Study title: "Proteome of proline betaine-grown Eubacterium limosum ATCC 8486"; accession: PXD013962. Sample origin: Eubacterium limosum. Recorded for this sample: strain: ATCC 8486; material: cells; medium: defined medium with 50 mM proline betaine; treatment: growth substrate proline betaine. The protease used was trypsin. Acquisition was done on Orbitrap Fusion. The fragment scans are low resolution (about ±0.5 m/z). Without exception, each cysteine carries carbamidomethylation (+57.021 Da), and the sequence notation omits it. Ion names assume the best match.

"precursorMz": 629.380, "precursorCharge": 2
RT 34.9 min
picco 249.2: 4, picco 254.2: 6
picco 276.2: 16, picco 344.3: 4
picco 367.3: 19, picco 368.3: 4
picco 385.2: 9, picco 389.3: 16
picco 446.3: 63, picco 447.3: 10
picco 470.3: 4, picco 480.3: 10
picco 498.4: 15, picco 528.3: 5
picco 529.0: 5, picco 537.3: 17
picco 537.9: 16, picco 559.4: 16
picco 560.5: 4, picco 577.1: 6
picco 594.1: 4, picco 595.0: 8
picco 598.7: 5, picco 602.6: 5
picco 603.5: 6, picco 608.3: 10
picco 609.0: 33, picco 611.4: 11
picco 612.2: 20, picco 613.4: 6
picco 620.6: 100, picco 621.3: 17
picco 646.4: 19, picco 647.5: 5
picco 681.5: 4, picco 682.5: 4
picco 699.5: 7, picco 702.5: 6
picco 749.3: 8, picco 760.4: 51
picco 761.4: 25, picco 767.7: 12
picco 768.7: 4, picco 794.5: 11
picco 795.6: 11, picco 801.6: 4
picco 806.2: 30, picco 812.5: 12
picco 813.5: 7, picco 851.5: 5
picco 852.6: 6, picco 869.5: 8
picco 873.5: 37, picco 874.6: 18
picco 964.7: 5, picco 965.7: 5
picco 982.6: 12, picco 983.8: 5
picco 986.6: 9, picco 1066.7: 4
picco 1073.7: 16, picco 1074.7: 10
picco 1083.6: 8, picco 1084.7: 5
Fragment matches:
ion	m/z
b3-H2O	254.2
y2	276.2
b4-H2O	367.3
b4	385.2
y3	389.3
y4	446.3
y4 13C	447.3
a5	470.3
b5-H2O	480.3
b5	498.4
y10++	537.3
y5	559.4
y5 13C	560.5
y11++	594.1
precursor-H2O++	620.6
y6	646.4
y6 13C	647.5
b7-H2O	681.5
b7	699.5
y7	760.4
y7 13C	761.4
b8-H2O	794.5
b8-NH3	795.6
b8	812.5
b8 13C	813.5
b9-H2O	851.5
b9-NH3	852.6
b9	869.5
y8	873.5
y8 13C	874.6
b10-H2O	964.7
b10	982.6
y9	986.6
b11-NH3	1066.7
y10	1073.7
y10 13C	1074.7
b11	1083.6
b11 13C	1084.7
Best hit: ALSILNSLGLTR (99%)
Theoretical neutral mass: 1256.7452 Da
Explained intensity: 71%
Bond coverage: 11 of 11
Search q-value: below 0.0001
Precursor neutral mass: 1256.745 Da